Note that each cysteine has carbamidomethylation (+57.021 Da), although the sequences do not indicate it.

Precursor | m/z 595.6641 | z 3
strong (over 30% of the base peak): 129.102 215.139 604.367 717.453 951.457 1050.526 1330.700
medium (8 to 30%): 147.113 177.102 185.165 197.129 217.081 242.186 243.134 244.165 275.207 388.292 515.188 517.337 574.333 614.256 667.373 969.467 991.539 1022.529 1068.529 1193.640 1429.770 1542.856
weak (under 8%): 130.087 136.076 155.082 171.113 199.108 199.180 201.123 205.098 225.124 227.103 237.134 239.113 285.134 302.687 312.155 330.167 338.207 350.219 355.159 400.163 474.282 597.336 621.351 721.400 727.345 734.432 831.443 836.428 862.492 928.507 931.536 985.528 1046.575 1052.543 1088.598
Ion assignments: {"147.113": "y1 +K", "275.207": "y2 +K", "388.292": "y3 +L", "517.337": "y4 +E", "604.367": "y5 +S", "302.687": "y5^2", "717.453": "y6 +I", "1046.575": "y9 +DDV", "1193.640": "y10 +F", "1330.700": "y11 +H", "1429.770": "y12 +V", "1542.856": "y13 +L", "243.134": "b2 +EL", "969.467": "b8", "1068.529": "b9 +V", "129.102": "y1-18", "130.087": "y1-17", "225.124": "b2-18", "338.207": "b3-18", "574.333": "b5-18", "721.400": "b6-18", "836.428": "b7-18", "951.457": "b8-18", "1050.526": "b9-18", "215.139": "a2", "201.123": "internal IS", "217.081": "internal SE", "237.134": "internal VH", "242.186": "internal LK", "285.134": "internal HF", "312.155": "internal ISE-18", "330.167": "internal ISE", "350.219": "internal LVH", "400.163": "internal HFD", "515.188": "internal HFDD"}
Leading candidate: ELLVHFDDVISELKK
How sure: 99%
Alternative assignments: none found
Modifications: none
Chemical formula: C82H133N19O25
Precursor error: -0.9 ppm
Bonds covered: 12 of 14
Neutral mass: 1783.970 Da
Order taken from the database: E1-L2

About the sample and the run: Origin (species): Sordaria macrospora. Recorded for this sample: material: mycelium; medium: biomalt maize medium (BMM), liquid; time: 3 days growth; extract: anti-TagRFP-T pulldown, in-gel tryptic digest. Enzymatic digestion was performed using trypsin. Acquisition was done on Q Exactive HF. Fragments with a clear isotope pattern were recalculated as singly charged ions.